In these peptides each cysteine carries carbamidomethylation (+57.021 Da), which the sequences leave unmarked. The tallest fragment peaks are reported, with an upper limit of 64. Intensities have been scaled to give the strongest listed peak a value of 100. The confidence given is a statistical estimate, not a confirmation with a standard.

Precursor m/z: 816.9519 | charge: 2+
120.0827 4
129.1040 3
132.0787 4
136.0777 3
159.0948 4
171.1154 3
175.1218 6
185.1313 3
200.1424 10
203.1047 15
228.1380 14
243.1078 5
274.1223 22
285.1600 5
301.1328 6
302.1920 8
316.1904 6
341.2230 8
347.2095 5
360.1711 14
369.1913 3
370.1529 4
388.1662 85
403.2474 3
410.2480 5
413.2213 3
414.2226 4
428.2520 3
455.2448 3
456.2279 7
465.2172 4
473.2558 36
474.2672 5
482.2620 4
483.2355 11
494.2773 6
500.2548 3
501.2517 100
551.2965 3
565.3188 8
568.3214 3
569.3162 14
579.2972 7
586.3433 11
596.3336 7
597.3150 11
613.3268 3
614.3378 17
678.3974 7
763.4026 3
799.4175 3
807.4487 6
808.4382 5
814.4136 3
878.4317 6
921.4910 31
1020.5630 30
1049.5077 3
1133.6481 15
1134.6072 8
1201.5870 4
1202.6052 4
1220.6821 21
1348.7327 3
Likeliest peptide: IGNQSLVNELAFTAR
Posterior probability: 0.99
Other contenders: none close
Modifications: none | Formula: C71H117N21O23 | Matched intensity: 24% | Cleavages seen: 12 of 14 | From protein: Delta(3,5)-Delta(2,4)-dienoyl-CoA isomerase, mitochondrial (ECH1, Q13011) | Protein positions: 216-230 | Measured neutral mass: 1631.889 Da | Termini: one end was not made by the enzyme | Stretches of unproven order: I1-G2, T13-A14
Assigned peaks:
120.0827 → immonium F
171.1154 → b2
175.1218 → y1
285.1600 → b3
347.2095 → y3
413.2213 → b4
494.2773 → y4
500.2548 → b5
565.3188 → y5
678.3974 → y6
807.4487 → y7
808.4382 → precursor-NH3^2+
921.4910 → y8
1020.5630 → y9
1133.6481 → y10
1220.6821 → y11
1348.7327 → y12

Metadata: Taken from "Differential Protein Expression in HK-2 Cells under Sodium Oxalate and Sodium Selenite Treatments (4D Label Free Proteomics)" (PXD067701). This sample is of Homo sapiens origin. Sample conditions: strain: HK-2; material: cells; treatment: sodium oxalate. Enzyme used for proteolysis: trypsin. Instrument used: Q Exactive. Fragmentation used: HCD.